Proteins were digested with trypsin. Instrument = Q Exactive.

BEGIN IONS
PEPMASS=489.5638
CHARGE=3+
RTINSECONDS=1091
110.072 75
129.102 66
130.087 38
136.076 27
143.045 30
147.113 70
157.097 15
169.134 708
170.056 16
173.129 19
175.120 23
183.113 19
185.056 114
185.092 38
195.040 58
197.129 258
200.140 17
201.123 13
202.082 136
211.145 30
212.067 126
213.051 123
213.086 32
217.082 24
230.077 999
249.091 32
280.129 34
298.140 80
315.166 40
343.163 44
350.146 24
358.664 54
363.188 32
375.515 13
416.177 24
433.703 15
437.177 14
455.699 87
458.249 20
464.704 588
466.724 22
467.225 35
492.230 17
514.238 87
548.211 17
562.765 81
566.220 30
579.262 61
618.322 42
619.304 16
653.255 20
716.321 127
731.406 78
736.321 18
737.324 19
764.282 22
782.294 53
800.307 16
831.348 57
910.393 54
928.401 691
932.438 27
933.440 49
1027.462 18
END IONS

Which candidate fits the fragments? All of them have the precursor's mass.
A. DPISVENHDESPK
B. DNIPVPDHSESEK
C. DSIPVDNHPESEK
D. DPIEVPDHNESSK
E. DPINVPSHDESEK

B. The b and y ion matches total 2 for A, 16 for B, 3 for C, 2 for D and 10 for E.

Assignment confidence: almost certain, 99%
Ions assigned: 110.072 = immonium H, 129.102 = y1-H2O, 130.087 = y1-NH3, 147.113 = y1, 169.134 = int PV-CO, 185.092 = int PD-CO, 197.129 = int PV, 202.082 = a2, 211.145 = int IP, 212.067 = b2-H2O, 213.051 = b2-NH3, 213.086 = int PD, 217.082 = int SE, 230.077 = b2, 315.166 = a3, 343.163 = b3, 350.146 = int PDH, 358.664 = y6(2+), 363.188 = y3, 375.515 = y10(3+), 416.177 = y7(2+), 437.177 = int PDHS, 455.699 = y8-H2O(2+), 464.704 = y8(2+), 492.230 = y4, 514.238 = y9(2+), 562.765 = y10(2+), 566.220 = int PDHSE, 579.262 = y5, 618.322 = b6-H2O, 619.304 = y11(2+), 653.255 = int PDHSES, 716.321 = y6, 831.348 = y7, 910.393 = y8-H2O, 928.401 = y8, 1027.462 = y9